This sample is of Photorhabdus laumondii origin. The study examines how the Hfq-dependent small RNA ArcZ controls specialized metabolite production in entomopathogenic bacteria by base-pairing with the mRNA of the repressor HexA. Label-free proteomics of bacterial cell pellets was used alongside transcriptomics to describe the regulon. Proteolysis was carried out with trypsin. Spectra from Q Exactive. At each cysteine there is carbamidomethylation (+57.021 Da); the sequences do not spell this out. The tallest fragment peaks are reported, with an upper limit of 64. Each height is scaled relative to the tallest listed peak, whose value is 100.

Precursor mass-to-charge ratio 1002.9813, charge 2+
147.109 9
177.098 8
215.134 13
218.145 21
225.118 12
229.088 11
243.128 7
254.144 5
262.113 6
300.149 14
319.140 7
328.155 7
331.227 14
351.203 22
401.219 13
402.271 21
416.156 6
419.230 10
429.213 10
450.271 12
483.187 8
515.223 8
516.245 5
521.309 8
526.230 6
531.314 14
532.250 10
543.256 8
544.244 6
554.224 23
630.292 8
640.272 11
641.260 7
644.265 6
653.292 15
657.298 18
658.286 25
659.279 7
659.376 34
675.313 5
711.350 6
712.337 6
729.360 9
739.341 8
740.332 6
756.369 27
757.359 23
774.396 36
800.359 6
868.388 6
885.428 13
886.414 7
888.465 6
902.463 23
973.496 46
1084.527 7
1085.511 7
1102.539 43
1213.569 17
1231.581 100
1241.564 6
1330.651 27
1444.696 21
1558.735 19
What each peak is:
y1 +K	147.109
y2 +A	218.145
y3 +L	331.227
y4 +A	402.271
y5 +E	531.314
y7 +GA	659.376
y9 +QD	902.463
y10 +A	973.496
y11 +E	1102.539
y13 +VE	1330.651
y14 +N	1444.696
y15 +N	1558.735
b2 +EL	243.128
b3 +G	300.149
b6 +FNN	675.313
b7 +V	774.396
b11	1231.581
y11-H2O	1084.527
b2-H2O	225.118
b4-H2O	429.213
b5-H2O	543.256
b5-NH3	544.244
b6-H2O	657.298
b6-NH3	658.286
b7-H2O	756.369
b7-NH3	757.359
b8-H2O	885.428
b8-NH3	886.414
b10-H2O	1085.511
b11-H2O	1213.569
a2	215.134
int(GFN)	319.140
b6-NH3 iso1	659.279
Match: ELGFNNVEEAQDGAEALAK
Confidence: 0.99
Alternative assignments: n/a
Modified residues: none | Calculated monoisotopic mass: 2003.9436 Da | Error: +2.2 ppm | Share of listed intensity explained: 71% | Bonds covered: 16 of 18 | From protein: Chemotaxis protein CheY (cheY, A0A6L9JRB7) | Protein positions: 27-45 | Precursor neutral mass: 2003.948 Da | Order taken from the database: E1-L2, G13-A14